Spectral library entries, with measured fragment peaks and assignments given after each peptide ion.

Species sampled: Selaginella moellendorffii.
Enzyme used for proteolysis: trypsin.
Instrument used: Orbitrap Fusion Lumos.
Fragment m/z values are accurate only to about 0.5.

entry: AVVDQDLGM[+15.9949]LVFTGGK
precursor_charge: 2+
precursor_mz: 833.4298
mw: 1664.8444
productMz: [362.4,509.5,510.5,608.6,628.5,632.7,699.2,703.7,721.7,727.1,739.9,741.7,748.8,801.8,804.7,815.9,868.7,925.8,926.8,945.7,951.7,1038.8,1039.8,1058.8,1066.8,1139.8,1153.9,1154.9,1157.9,1158.9,1181.9,1281.9,1294.9,1305.0,1306.0,1382.0,1397.0,1397.9,1406.0,1453.0]
I: [0.16,0.81,0.13,0.27,0.11,0.13,0.20,0.13,0.24,0.12,0.15,0.19,0.53,0.17,0.23,0.18,0.16,1.00,0.33,0.13,0.18,0.44,0.12,0.26,0.18,0.12,0.44,0.19,0.71,0.32,0.50,0.16,0.12,0.23,0.12,0.20,0.32,0.12,0.16,0.15]
ion: ["y(4)","y(5)","y(5) 13C","y(6)","b(6)","y(12)-H2O(2+)","y(13)(2+)","y(7)-H2O","y(7)",null,"y(14)-H2O(2+)","b(7)","y(14)(2+)",null,null,null,"y(8)","y(9)","y(9) 13C","b(9)",null,"y(10)","y(10) 13C","b(10)",null,"b(11)-H2O","y(11)","y(11) 13C","b(11)","b(11) 13C",null,"y(12)",null,"b(12)","b(12) 13C",null,"y(13)","y(13) 13C","b(13)",null]
Estimated confidence: secure, 99%